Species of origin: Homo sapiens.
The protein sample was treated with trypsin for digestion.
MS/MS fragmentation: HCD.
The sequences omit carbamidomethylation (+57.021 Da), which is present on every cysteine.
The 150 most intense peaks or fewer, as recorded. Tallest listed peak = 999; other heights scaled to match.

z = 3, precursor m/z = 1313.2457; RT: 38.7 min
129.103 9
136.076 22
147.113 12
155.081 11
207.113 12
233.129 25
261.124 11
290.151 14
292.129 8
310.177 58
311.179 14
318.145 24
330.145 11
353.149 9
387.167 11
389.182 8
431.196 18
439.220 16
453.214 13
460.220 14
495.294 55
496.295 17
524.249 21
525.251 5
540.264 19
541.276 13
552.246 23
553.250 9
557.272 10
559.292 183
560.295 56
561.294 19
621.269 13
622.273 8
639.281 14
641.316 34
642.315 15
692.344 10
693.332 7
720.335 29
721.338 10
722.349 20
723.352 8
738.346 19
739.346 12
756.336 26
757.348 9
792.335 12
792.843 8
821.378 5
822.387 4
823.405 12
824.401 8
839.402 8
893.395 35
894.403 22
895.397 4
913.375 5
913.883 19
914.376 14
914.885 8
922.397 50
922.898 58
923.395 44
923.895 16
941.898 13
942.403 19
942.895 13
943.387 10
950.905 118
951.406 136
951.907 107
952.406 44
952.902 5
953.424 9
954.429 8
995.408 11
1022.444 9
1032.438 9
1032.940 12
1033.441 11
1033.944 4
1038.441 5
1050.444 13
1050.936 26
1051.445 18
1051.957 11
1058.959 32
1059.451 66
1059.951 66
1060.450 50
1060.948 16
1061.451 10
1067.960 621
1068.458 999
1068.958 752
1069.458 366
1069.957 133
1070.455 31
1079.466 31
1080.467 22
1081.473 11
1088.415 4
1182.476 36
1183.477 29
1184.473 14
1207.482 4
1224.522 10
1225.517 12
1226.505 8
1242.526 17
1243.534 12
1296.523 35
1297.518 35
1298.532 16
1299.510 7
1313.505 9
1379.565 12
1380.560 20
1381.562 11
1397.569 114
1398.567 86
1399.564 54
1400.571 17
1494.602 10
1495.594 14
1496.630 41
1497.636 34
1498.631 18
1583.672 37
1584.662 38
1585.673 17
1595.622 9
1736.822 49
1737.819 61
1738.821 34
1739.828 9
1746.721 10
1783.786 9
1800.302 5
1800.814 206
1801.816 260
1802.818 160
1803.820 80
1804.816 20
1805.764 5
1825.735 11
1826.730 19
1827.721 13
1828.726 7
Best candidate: N(+0.98)KCVPYWPEVGMQRAYGPYSVTNCGEHDTTEYK
Certainty: uncertain
Other candidates: NKCVPYWPEVGMQ(+0.98)RAYGPYSVTNCGEHDTTEYK [outside chance]; NKCVPYWPEVGMQRAYGPYSVTNCGEHDTTEYK picked at isotope +1 [outside chance]
From protein: Tyrosine-protein phosphatase non-receptor type 6 (PTPN6, P29350); Species: Homo sapiens; Observed mass: 3936.715 Da
What each peak is for the first candidate:
y1-H2O: 129.103
imm Y: 136.076
y1: 147.113
b5-NH3^2+: 292.129
y2: 310.177
y2 isotope: 311.179
y3: 439.220
y4: 540.264
y5: 641.316
y5 isotope: 642.315
y6: 756.336
y7: 893.395
y7 isotope: 894.403
y16-H2O^2+: 941.898
y16-H2O^2+ isotope: 942.403
y16^2+: 950.905
y16^2+ isotope: 951.406
y16^2+ 2nd isotope: 951.907
y16^2+ 3rd isotope: 952.406
y8: 1022.444
y9: 1079.466
y9 isotope: 1080.467
y9 2nd isotope: 1081.473
b15-NH3: 1800.814
b15-NH3 isotope: 1801.816
b15-NH3 2nd isotope: 1802.818
b15-NH3 3rd isotope: 1803.820
b31-H2O^2+: 1805.764